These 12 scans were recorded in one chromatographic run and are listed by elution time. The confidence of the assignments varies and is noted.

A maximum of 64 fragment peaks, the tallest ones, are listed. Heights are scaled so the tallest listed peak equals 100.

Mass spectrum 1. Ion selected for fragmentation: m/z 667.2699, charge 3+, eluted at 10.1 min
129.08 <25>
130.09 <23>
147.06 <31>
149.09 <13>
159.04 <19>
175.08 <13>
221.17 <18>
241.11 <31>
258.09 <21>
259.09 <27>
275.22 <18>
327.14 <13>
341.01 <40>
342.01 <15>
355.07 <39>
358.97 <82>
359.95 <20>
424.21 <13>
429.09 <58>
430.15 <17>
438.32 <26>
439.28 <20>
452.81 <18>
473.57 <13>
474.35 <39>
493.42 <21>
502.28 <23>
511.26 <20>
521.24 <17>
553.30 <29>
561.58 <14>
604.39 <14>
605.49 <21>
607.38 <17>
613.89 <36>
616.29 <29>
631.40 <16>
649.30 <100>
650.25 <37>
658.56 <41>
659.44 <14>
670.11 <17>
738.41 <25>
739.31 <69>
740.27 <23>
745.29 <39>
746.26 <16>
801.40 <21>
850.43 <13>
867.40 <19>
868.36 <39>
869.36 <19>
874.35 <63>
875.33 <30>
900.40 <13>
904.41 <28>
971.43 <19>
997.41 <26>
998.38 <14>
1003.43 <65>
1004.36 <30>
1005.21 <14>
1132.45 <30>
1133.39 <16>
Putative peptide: SQREDEEEEEGEN[Deamidated]YQK
ID confidence: moderate
Other candidates: SQREDEEEEEGENYQ[Deamidated]K (very low)
The doubt is over which residue is modified.
From protein: Secretogranin-1 (CHGB, P05060)
Protein's organism: Homo sapiens
Peaks accounted for (top candidate): 129.08 y1-H2O, 147.06 y1, 275.22 y2, 438.32 y3, 493.42 b8-H2O^2, 502.28 b8^2, 553.30 y4, 616.29 b5, 631.40 b10^2, 739.31 y6, 740.27 y6 iso1, 745.29 b6, 746.26 b6 iso1, 868.36 y7, 869.36 y7 iso1, 874.35 b7, 875.33 b7 iso1, 997.41 y8, 998.38 y8 iso1, 1003.43 b8, 1004.36 b8 iso1, 1132.45 b9, 1133.39 b9 iso1

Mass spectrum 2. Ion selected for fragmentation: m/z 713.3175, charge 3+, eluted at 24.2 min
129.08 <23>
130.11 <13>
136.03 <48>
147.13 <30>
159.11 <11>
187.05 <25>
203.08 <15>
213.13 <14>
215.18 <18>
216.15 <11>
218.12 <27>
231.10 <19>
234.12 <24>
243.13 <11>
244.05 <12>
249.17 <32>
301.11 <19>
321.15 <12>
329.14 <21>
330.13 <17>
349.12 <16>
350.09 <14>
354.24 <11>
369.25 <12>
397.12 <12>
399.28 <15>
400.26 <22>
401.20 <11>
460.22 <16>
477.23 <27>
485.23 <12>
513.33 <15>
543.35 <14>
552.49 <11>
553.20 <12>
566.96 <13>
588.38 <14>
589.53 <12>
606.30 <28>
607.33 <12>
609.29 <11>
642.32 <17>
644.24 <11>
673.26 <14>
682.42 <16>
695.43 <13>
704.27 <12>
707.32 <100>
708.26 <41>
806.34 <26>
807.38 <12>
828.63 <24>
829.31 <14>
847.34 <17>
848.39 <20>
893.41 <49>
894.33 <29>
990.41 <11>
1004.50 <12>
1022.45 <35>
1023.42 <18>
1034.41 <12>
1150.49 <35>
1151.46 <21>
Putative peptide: VDNALQ[Deamidated]SGNSQ[Deamidated]ESVTEQDSK
ID confidence: low
Other candidates: VDNALQ[Deamidated]SGN[Deamidated]SQESVTEQDSK (very low); VDNALQSGN[Deamidated]SQ[Deamidated]ESVTEQDSK (very low); VDN[Deamidated]ALQSGNSQ[Deamidated]ESVTEQDSK (very low)
The doubt is over which residue is modified.
Peaks accounted for (top candidate): 129.08 y1-H2O, 147.13 y1, 187.05 a2, 215.18 b2, 234.12 y2, 301.11 a3, 329.14 b3, 349.12 y3, 354.24 y6^2, 400.26 b4, 460.22 y4-NH3, 477.23 y4, 485.23 a5 or b10-H2O^2, 513.33 b5, 606.30 y5, 607.33 y5 iso1, 642.32 b6, 707.32 y6, 708.26 y6 iso1, 806.34 y7, 807.38 y7 iso1, 893.41 y8, 894.33 y8 iso1, 1022.45 y9, 1023.42 y9 iso1

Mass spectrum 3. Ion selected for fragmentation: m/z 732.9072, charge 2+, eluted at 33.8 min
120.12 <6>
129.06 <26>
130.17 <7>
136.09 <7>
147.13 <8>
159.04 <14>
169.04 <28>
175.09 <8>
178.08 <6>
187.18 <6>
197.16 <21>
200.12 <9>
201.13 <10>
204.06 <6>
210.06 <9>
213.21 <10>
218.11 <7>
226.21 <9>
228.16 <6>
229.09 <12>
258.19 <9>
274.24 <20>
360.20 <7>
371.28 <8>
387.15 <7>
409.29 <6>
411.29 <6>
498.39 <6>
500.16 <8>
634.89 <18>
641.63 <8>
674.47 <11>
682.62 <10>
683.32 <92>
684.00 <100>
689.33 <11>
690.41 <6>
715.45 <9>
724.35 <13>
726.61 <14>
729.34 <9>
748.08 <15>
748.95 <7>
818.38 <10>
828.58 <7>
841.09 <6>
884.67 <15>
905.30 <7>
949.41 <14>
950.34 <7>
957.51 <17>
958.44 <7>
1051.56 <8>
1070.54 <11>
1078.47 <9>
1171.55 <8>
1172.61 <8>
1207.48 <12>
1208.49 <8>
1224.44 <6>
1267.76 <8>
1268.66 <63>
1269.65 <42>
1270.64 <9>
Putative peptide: VPPTLEVTQQ[Deamidated]PVR
ID confidence: moderate
Other candidates: VPPTLEVTQ[Deamidated]QPVR (very low)
The doubt is over which residue is modified.
Peaks accounted for (top candidate): 169.04 a2, 175.09 y1, 197.16 b2, 274.24 y2, 371.28 y3, 500.16 y4, 634.89 y11^2, 674.47 y12-H2O^2, 683.32 y12^2, 729.34 y6, 828.58 y7, 957.51 y8, 958.44 y8 iso1, 1070.54 y9, 1171.55 y10, 1268.66 y11, 1269.65 y11 iso1

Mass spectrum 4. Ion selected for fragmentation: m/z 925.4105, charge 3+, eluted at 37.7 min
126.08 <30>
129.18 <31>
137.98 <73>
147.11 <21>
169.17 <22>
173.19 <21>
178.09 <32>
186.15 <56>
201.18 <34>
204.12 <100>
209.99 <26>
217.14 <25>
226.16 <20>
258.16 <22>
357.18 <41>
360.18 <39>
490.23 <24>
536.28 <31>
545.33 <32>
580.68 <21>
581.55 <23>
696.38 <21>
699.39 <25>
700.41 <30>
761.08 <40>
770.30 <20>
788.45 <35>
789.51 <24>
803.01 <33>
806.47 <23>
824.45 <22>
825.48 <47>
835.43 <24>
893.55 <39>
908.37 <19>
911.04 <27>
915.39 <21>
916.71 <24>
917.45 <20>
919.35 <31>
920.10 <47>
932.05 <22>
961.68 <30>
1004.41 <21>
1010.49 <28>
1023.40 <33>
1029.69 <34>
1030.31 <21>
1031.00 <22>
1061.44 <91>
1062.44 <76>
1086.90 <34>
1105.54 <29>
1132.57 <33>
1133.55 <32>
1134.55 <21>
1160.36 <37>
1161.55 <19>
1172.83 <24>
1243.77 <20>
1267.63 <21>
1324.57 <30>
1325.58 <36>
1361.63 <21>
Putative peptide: PFDAATLHTSTAMAAQHGMDDDGTGQK
ID confidence: very high
Intensity explained: 26%
From protein: Gelsolin (GSN, P06396)
Protein's organism: Homo sapiens
Peaks accounted for: 129.18 y1-H2O, 147.11 y1, 217.14 a2 or y4^2, 258.16 y2-NH3, 360.18 b3, 490.23 y5, 545.33 y16^3, 580.68 y11^2, 699.39 b14-H2O^2 or b7-NH3, 835.43 y8, 911.04 y18^2, 919.35 p-H2O^3, 961.68 y19^2, 1023.40 y10, 1029.69 y20^2, 1086.90 y21^2, 1160.36 y11, 1161.55 y11 iso1, 1172.83 y23^2

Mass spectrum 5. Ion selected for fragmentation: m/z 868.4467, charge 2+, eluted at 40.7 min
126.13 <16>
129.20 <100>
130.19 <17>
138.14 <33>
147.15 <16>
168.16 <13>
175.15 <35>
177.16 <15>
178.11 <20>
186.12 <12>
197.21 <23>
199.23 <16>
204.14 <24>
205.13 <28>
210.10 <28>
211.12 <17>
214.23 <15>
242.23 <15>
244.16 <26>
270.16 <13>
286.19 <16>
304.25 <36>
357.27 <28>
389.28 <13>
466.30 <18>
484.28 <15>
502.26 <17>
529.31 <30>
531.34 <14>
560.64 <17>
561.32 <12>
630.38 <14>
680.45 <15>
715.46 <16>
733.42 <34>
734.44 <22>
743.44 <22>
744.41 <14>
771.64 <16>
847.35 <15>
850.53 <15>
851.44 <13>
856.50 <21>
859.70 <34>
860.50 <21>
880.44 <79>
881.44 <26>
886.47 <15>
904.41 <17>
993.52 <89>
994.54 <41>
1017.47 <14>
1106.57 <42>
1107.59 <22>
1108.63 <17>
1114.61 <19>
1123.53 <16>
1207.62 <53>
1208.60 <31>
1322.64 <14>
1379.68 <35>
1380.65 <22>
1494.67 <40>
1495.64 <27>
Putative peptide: KIDGDTIIFSN[Deamidated]VQER
ID confidence: low
Other candidates: KIDGDTIIFSNVQ[Deamidated]ER (very low)
The doubt is over which residue is modified.
From protein: Neuronal cell adhesion molecule (NRCAM, Q92823)
Protein's organism: Homo sapiens
Peaks accounted for (top candidate): 175.15 y1, 214.23 a2, 242.23 b2, 286.19 y2-H2O, 304.25 y2, 357.27 b3, 502.26 b9^2, 529.31 b5, 531.34 y4, 630.38 b6, 715.46 a7 or y6-H2O, 733.42 y6, 743.44 b7, 856.50 b8, 859.70 p-H2O^2, 880.44 y7, 881.44 y7 iso1, 993.52 y8, 994.54 y8 iso1, 1106.57 y9, 1107.59 y9 iso1, 1207.62 y10, 1208.60 y10 iso1, 1322.64 y11, 1379.68 y12, 1380.65 y12 iso1, 1494.67 y13, 1495.64 y13 iso1

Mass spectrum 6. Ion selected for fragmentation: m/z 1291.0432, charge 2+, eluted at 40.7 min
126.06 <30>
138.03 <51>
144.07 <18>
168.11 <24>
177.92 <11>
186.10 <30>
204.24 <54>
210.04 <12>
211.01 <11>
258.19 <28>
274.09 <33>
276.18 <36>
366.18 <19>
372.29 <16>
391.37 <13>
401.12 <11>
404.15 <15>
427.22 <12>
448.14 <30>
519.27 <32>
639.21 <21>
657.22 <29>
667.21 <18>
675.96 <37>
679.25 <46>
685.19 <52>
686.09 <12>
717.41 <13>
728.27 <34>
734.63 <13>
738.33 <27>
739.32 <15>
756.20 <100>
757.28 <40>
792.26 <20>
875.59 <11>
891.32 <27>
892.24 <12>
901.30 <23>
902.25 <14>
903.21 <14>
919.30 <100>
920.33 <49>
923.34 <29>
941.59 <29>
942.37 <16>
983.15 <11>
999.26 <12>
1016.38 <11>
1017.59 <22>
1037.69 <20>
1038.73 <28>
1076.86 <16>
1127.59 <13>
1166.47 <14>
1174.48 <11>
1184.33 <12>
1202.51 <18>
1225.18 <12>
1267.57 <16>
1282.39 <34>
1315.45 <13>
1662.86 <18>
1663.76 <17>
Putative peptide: EEC[Carbamidomethyl]EHAYPGQITQ[Deamidated]NMLC[Carbamidomethyl]AGDEK
ID confidence: very low
Other candidates: EEC[Carbamidomethyl]EHAYPGQ[Deamidated]ITQNMLC[Carbamidomethyl]AGDEK (very low); EEC[Carbamidomethyl]EHAYPGQITQN[Deamidated]MLC[Carbamidomethyl]AGDEK (very low)
The doubt is over which residue is modified.
From protein: Kallikrein-6 (KLK6, Q92876)
Protein's organism: Homo sapiens
Peaks accounted for (top candidate): 258.19 y2-H2O, 276.18 y2, 401.12 b3-H2O, 448.14 y4, 519.27 y5, 657.22 a5, 667.21 b5-H2O, 679.25 y6, 685.19 b5, 686.09 b5 iso1, 728.27 a6, 738.33 b6-H2O, 739.32 b6-H2O iso1, 756.20 b6, 757.28 b6 iso1, 792.26 y7, 891.32 a7, 901.30 b7-H2O, 902.25 b7-H2O iso1, 919.30 b7, 920.33 b7 iso1, 923.34 y8, 1016.38 b8, 1017.59 y18^2, 1166.47 y10, 1184.33 b10-NH3, 1267.57 y11, 1282.39 p-H2O^2, 1662.86 y15, 1663.76 y15 iso1

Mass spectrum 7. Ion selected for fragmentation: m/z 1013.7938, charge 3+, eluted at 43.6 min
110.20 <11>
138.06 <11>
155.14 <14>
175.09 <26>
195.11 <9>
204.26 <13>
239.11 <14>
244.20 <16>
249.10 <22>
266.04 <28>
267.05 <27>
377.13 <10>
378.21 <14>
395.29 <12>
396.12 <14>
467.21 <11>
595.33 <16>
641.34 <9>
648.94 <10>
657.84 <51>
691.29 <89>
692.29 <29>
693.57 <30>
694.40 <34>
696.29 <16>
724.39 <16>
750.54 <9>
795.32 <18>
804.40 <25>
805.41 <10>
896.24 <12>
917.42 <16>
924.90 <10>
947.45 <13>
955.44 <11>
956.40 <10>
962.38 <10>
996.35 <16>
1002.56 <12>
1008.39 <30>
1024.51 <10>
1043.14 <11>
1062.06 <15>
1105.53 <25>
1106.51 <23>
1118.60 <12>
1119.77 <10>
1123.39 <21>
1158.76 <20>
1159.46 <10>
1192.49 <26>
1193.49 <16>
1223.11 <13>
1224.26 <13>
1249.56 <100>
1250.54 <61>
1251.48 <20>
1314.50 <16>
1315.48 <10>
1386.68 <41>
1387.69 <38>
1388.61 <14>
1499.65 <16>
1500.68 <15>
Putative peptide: HQ[Deamidated]EAQEAC[Carbamidomethyl]SSQGLILHGSGMLLPC[Carbamidomethyl]GSDR
ID confidence: moderate
Other candidates: HQEAQ[Deamidated]EAC[Carbamidomethyl]SSQGLILHGSGMLLPC[Carbamidomethyl]GSDR (very low)
The doubt is over which residue is modified.
From protein: Amyloid beta precursor like protein 1 (APLP1, P51693)
Protein's organism: Homo sapiens
Peaks accounted for (top candidate): 175.09 y1, 239.11 a2, 249.10 b2-H2O, 377.13 y3, 378.21 b3-H2O, 396.12 b3, 467.21 b4, 595.33 b5, 657.84 b12^2, 691.29 y6, 692.29 y6 iso1, 724.39 b6, 750.54 y14^2, 795.32 b7, 804.40 y7, 805.41 y7 iso1, 896.24 b16^2, 917.42 y8, 924.90 b17^2, 955.44 b8, 996.35 b19^2, 1043.14 y20^2, 1062.06 b20^2, 1105.53 y10, 1118.60 b21^2, 1123.39 y21^2, 1158.76 y22^2, 1192.49 y11, 1193.49 y11 iso1, 1223.11 y23^2, 1249.56 y12, 1250.54 y12 iso1, 1314.50 b12, 1315.48 b12 iso1, 1386.68 y13, 1387.69 y13 iso1, 1499.65 y14, 1500.68 y14 iso1

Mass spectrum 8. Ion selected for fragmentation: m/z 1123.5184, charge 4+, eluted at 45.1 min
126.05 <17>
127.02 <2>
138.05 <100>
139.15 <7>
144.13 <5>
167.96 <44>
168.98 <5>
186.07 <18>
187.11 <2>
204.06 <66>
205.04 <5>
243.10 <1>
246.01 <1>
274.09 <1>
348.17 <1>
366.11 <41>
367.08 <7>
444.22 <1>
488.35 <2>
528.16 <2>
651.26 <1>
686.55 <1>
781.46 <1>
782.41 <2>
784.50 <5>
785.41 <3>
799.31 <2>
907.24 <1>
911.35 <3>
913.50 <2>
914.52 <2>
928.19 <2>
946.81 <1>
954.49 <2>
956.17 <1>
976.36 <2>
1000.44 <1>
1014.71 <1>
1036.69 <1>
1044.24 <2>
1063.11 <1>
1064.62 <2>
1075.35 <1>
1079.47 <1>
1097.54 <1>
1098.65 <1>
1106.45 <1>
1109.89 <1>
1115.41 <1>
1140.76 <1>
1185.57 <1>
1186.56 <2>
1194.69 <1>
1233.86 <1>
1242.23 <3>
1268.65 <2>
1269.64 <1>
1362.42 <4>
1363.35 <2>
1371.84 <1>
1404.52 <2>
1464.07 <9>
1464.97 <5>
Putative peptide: TSVSEM[Oxidation]LETLSDDDFVNVASFNSNAQDVSC[Carbamidomethyl]FQHLVQANVR with an M+1 precursor
ID confidence: low
Other candidates: TSVSEM[Oxidation]LETLSDDDFVN[Deamidated]VASFNSNAQDVSC[Carbamidomethyl]FQHLVQANVR (very low)
The 1 Da shift has two readings: isotope or deamidation.
Peaks accounted for (top candidate): 138.05 y2^2, 186.07 y3-H2O^2 or y3-NH3^2, 799.31 y7, 976.36 b9-H2O, 1464.07 y39^3

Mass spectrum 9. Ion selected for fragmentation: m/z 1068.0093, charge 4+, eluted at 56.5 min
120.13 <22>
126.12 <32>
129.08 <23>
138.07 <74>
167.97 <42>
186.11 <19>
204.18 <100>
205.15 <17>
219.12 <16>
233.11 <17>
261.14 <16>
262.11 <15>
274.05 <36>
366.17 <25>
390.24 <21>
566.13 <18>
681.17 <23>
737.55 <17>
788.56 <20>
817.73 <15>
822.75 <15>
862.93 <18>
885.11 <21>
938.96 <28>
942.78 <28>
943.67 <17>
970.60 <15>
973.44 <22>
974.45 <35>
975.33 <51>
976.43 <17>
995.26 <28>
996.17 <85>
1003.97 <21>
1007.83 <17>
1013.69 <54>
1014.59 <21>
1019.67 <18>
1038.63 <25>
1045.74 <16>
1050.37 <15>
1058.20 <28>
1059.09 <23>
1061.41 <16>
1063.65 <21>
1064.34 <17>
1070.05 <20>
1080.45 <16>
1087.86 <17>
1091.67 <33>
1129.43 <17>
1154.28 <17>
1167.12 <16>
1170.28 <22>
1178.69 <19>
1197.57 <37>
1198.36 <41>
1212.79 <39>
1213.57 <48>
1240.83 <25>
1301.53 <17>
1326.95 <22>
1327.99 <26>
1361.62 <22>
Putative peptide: FAAPYEGFIC[Carbamidomethyl]ESDQTKPLSNQPIVTISADDKDDTANGPR with an M+1 precursor
ID confidence: moderate
Peaks accounted for: 120.13 Imm-F, 219.12 b2, 788.56 y15^2, 973.44 y9, 1064.34 y20^2, 1091.67 y30^3, 1129.43 y31^3, 1197.57 y33^3, 1212.79 y23^2, 1361.62 y13

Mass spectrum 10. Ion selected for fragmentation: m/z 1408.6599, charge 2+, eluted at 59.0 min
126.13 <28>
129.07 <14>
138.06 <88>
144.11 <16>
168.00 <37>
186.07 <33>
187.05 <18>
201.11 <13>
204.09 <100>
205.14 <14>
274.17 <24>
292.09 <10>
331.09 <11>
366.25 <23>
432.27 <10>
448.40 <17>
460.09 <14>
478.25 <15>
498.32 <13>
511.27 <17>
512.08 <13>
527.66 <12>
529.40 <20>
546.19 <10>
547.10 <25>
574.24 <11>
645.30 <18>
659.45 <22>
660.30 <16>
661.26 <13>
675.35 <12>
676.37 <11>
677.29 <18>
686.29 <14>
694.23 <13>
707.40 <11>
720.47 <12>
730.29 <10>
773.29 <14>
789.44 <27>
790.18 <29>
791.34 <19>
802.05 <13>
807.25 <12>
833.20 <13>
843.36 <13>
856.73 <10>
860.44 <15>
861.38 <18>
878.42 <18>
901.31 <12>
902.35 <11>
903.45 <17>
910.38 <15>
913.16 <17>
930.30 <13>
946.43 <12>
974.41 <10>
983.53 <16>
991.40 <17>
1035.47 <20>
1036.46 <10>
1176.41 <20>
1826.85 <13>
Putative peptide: LSENTDFLAPGVSSFTDSN[Deamidated]QQESITK
ID confidence: moderate
Other candidates: LSENTDFLAPGVSSFTDSNQ[Deamidated]QESITK (very low); LSENTDFLAPGVSSFTDSNQQ[Deamidated]ESITK (very low)
The doubt is over which residue is modified.
From protein: SPARC-like protein 1 (SPARCL1, Q14515)
Protein's organism: Homo sapiens
Peaks accounted for (top candidate): 129.07 y1-H2O, 201.11 b2, 448.40 y4, 789.44 b7-H2O, 790.18 b7-NH3, 791.34 b7-NH3 iso1, 807.25 b7, 833.20 y7, 903.45 b8-NH3, 974.41 b9-NH3, 991.40 b9, 1035.47 y9, 1036.46 y9 iso1

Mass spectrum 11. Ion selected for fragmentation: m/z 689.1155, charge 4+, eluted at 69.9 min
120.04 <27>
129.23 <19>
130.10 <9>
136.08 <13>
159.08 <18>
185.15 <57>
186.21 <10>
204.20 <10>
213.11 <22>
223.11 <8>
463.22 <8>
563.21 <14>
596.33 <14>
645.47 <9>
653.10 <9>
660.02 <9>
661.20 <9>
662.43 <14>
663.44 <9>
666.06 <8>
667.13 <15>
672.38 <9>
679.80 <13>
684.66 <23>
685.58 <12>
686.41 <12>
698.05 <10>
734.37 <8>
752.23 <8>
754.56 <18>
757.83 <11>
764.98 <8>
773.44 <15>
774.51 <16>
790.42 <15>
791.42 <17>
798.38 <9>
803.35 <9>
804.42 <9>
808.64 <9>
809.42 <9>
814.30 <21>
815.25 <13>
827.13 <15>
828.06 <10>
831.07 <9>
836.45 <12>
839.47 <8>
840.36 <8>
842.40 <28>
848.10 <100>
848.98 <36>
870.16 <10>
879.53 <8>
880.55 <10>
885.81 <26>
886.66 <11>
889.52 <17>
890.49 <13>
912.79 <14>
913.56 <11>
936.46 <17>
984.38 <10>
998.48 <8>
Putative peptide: VLTGNPRLDLQEINNWVQAQ[Deamidated]MKGK
ID confidence: very low
Other candidates: VLTGNPRLDLQEINNWVQ[Deamidated]AQMKGK (very low); VLTGNPRLDLQ[Deamidated]EINNWVQAQMKGK (very low); VLTGN[Deamidated]PRLDLQEINNWVQAQMKGK (very low)
The doubt is over which residue is modified.
Peaks accounted for (top candidate): 159.08 Imm-W, 185.15 a2, 204.20 y2, 213.11 b2, 463.22 y4, 773.44 y7-H2O or b14-H2O^2, 791.42 y7, 839.47 b15^2, 848.10 y22^3

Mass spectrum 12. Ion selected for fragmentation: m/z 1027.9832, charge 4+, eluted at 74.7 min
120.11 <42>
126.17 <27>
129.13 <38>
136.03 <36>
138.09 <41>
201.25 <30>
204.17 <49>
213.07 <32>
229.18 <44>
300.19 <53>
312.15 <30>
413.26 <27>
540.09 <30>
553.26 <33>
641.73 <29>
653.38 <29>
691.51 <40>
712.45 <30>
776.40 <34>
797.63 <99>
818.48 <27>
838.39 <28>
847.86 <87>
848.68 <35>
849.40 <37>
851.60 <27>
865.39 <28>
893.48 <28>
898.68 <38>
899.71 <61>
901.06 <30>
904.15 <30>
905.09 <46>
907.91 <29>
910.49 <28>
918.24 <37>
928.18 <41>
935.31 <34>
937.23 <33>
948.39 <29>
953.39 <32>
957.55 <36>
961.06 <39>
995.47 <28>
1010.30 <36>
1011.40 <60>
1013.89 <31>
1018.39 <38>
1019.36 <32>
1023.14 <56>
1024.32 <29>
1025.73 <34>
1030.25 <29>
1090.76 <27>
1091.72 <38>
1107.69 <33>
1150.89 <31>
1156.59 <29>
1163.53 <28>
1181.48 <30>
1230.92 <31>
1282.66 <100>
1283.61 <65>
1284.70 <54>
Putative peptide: VEAVDADC[Carbamidomethyl]SPQ[Deamidated]FSQIC[Carbamidomethyl]SYEIITPDVPFTVDKDGYIK with an M+1 precursor
ID confidence: low
Other candidates: VEAVDADC[Carbamidomethyl]SPQFSQ[Deamidated]IC[Carbamidomethyl]SYEIITPDVPFTVDKDGYIK with an M+1 precursor (low)
From protein: Calsyntenin-1 (CLSTN1, O94985)
Protein's organism: Homo sapiens
Peaks accounted for (top candidate): 120.11 Imm-F, 129.13 y1-H2O, 136.03 Imm-Y, 201.25 a2, 229.18 b2, 300.19 b3, 641.73 y11^2, 691.51 y12^2, 797.63 y14^2, 838.39 y7, 948.39 b17^2, 1025.73 y18^2, 1030.25 b18^2, 1150.89 y20^2 or b20^2, 1156.59 b11-NH3, 1230.92 y21^2, 1282.66 y11, 1283.61 y11 iso1

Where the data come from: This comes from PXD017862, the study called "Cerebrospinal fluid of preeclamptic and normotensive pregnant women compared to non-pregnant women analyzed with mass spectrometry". This sample is of Homo sapiens origin. The study asks whether pregnancy-related proteins in cerebrospinal fluid are associated with preeclampsia. CSF collected at spinal anesthesia from preeclamptic women, normotensive pregnant women and non-pregnant women was compared by label-free proteomics. Proteins were cut into peptides with trypsin. Instrument used: Orbitrap Fusion Lumos. Fragmentation used: HCD. Fragment masses are of low resolution, good to about 0.5 m/z.